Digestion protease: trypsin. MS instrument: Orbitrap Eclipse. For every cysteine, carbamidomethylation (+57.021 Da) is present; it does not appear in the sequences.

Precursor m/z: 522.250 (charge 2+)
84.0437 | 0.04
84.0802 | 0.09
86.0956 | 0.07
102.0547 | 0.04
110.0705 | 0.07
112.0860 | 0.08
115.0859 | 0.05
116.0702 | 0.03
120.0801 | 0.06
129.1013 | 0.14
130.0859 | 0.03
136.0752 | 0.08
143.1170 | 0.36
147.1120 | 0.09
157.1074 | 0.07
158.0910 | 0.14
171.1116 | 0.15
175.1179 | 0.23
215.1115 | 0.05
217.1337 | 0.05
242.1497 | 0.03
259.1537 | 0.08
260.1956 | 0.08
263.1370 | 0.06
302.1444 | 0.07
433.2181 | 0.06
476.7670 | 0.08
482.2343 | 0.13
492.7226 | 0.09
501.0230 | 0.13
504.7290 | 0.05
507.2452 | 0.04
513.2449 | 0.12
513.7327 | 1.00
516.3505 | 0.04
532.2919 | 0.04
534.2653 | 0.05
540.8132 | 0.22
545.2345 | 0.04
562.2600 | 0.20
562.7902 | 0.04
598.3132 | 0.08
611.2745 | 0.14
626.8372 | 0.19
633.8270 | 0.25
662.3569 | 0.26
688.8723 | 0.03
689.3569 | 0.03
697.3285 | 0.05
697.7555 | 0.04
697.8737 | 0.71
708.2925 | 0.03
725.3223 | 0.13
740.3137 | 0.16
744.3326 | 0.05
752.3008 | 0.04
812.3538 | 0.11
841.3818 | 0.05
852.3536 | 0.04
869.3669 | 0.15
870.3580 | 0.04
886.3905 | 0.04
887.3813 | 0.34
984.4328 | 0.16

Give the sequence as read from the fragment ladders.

Precursor neutral mass is 1042.485 Da (m/z 522.250, charge state 2+).

Take water plus a proton (19.018) as the start and read the y series from the C-terminus:
y1 175.1179: +156.1001 = R
y? 482.2343: +307.1164 = a gap, perhaps C(+57.02) + F
y? 611.2745: +129.0402 = E
y? 740.3137: +129.0392 = E
y? 887.3813: +147.0676 = F
Remainder from the last y ion to MH+: 156.11 = R

Starting from a proton (1.007), the b series reads from the N-terminus:
b? 433.2181: +432.2108 = an unread stretch
b? 562.2600: +129.0419 = E
b? 725.3223: +163.0623 = Y
b? 812.3538: +87.0315 = S
b? 869.3669: +57.0131 = G
From the last b ion to the whole peptide (MH+ - H2O): 156.12 = R

So the match is RFEEYSGR, and its mass works out to 1042.483 Da.

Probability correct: 0.99
Assigned peaks:
175.1179: y1
482.2343: y4
611.2745: y5
740.3137: y6
887.3813: y7
433.2181: b3
562.2600: b4
725.3223: b5
812.3538: b6
869.3669: b7
157.1074: y1-H2O
158.0910: y1-NH3
215.1115: y2-NH3
302.1444: y3-NH3
870.3580: y7-NH3
545.2345: b4-NH3
708.2925: b5-NH3
852.3536: b7-NH3
534.2653: a4
697.3285: a5
841.3818: a7
513.2449: prec-H2O++
513.7327: prec-NH3++
84.0437: immonium E-H2O
102.0547: immonium E
112.0860: immonium R-NH3
120.0801: immonium F
136.0752: immonium Y